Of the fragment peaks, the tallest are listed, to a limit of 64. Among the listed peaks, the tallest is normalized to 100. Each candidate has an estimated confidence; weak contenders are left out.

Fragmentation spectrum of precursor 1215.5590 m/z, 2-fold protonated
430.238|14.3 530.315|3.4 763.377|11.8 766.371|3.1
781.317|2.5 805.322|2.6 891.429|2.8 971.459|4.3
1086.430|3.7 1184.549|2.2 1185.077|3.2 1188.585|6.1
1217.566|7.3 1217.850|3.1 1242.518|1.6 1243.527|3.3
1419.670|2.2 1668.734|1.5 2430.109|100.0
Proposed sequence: LSDSSYQSM[Oxidation]NIPVTQSM[Oxidation]VPSAR [0.60]
Precursor neutral mass: 2429.103 Da
Fragment ions: 430.238 -> y4 | 763.377 -> y7 | 891.429 -> y8 | 1188.585 -> y11 | 781.317 -> b7 | 1242.518 -> b11 | 2430.109 -> precursor

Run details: Proteolytic enzyme: trypsin.